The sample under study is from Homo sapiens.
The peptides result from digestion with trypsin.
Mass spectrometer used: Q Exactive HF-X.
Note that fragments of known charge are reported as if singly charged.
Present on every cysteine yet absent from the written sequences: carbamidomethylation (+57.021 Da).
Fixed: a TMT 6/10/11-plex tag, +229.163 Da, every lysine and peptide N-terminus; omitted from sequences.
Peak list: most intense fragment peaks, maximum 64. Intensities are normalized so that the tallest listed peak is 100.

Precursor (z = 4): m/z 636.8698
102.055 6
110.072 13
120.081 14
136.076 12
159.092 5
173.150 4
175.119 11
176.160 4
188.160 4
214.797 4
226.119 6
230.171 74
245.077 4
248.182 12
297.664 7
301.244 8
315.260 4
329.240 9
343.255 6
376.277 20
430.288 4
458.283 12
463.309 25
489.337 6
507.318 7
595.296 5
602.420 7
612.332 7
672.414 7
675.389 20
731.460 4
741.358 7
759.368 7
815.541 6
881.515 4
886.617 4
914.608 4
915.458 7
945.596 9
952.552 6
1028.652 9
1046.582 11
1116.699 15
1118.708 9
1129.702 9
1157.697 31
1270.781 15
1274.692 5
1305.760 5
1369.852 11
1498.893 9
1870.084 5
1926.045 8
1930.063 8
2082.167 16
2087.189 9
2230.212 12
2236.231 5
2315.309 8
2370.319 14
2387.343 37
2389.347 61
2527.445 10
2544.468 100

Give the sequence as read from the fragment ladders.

The precursor, m/z 636.8698 with charge state 4+, has neutral mass 2543.450 Da.

Series: y; read from: C-terminus; start: water plus a proton (19.018):
y1 376.277: +357.259 = K(+229.16)
y2 463.309: +87.032 = S
y4 675.389: +212.080 = a gap that fits D + P (order open)
y? 1046.582: +371.193 = a gap of unknown composition
y? 1274.692: +228.110 = a gap that fits D + L/I, or E + V, or M + P (order open)
y? 2087.189: +812.497 = a gap of unknown composition
From: last y ion; to: whole peptide (MH+); difference: 457.27 = a gap that fits D + L/I, or E + V, or M + P, or N + N, after taking off the terminal +229.16 (order open)

In the b series, reading runs from the N-terminus and begins at a proton (1.007):
b1 343.255: +342.248 = L/I with the terminal +229.16
b2 458.283: +115.028 = D
b3 815.541: +357.258 = K(+229.16)
b4 914.608: +99.067 = V
b5 1028.652: +114.044 = N
b6 1157.697: +129.045 = E
b7 1270.781: +113.084 = L/I
b8 1369.852: +99.071 = V
b9 1498.893: +129.041 = E
b? 1870.084: +371.191 = a gap of unknown composition
b? 2082.167: +212.083 = a gap that fits D + P (order open)
Last b -> MH+ - H2O (whole peptide): 444.28 = a gap that fits K(+229.16) + S (order open)

The steps fix LDKVNELVE[371.191 Da][212.083 Da]SK, where a mass stands for residues that they leave open. Each L may be isoleucine.

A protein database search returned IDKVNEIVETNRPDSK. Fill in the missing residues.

371.191 = TNR (calculated 371.192)
212.083 = PD (calculated 212.080)
Peptide mass: 2543.453 Da (calculated).

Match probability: 0.99
Ions assigned: imm. E = 102.06 | whole tag = 230.17 | a1 = 315.26 | b1 = 343.26 | y1 = 376.28 | a2 = 430.29 | b2 = 458.28 | y2 = 463.31 | y4 = 675.39 | b3 = 815.54 | a4 = 886.62 | b4 = 914.61 | b5 = 1028.65 | y7 = 1046.58 | a6 = 1129.70 | b6 = 1157.70 | b7 = 1270.78 | y9 = 1274.69 | b8 = 1369.85 | b9 = 1498.89 | b12 = 1870.08 | b14 = 2082.17 | y14 = 2087.19 | parent = 2544.47